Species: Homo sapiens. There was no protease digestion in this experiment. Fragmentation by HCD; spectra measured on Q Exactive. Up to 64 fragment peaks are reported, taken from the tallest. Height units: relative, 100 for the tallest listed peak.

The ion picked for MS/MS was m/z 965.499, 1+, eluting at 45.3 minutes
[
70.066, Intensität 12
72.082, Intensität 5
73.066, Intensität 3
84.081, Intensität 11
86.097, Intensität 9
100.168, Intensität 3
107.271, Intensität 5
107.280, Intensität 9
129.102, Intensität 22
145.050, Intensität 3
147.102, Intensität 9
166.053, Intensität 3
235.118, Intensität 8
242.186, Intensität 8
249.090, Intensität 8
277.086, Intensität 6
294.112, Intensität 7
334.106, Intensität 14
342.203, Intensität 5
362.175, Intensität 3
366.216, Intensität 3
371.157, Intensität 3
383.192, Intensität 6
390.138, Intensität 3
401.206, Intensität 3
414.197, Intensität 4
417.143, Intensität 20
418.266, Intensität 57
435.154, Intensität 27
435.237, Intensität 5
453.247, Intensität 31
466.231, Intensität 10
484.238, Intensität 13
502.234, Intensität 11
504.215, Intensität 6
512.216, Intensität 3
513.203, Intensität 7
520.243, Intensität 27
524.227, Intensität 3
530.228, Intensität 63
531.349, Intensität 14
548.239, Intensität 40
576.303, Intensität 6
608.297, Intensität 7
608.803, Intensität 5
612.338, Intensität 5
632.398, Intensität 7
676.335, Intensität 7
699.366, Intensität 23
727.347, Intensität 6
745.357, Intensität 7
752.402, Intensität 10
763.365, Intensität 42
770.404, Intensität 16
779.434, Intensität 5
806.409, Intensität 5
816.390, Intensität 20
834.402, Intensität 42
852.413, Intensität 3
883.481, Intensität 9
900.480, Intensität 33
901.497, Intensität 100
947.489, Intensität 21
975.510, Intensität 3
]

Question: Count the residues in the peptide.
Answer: Its length is 9 residues.

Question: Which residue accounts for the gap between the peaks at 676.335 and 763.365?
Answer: The two peaks differ by 87.030; this matches serine (S), residue mass 87.032.

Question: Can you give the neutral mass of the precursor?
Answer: The m/z less the proton mass (1.00728), all multiplied by 1, is 964.492 Da.

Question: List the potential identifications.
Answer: GEM(ox)TLKSAL (high)

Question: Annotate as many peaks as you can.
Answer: 84.081 = imm K-NH3, 86.097 = imm L/I, 242.186 = internal-LK, 249.090 = internal-M(ox)T, 277.086 = internal-EM(ox), 334.106 = b3, 362.175 = internal-M(ox)TL, 371.157 = b4-CH4SO, 417.143 = b4-H2O, 418.266 = y4, 435.154 = b4, 484.238 = b5-CH4SO, 520.243 = a5, 530.228 = b5-H2O, 531.349 = y5, 548.239 = b5, 612.338 = b6-CH4SO, 632.398 = y6, 676.335 = b6, 699.366 = b7-CH4SO, 745.357 = b7-H2O, 763.365 = b7, 770.404 = b8-CH4SO, 779.434 = y7, 806.409 = a8, 816.390 = b8-H2O, 834.402 = b8, 901.497 = prec-CH4SO, 947.489 = prec-H2O

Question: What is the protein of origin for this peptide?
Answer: Proteasome subunit alpha type-4 (PSMA4, P25789), residues 182 to 190.

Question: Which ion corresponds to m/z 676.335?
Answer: The peak at m/z 676.335 is assigned to b6, which represents the first 6 residues (GEMTLK), charge 1+.

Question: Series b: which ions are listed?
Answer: b3, b4, b5, b6, b7 and b8.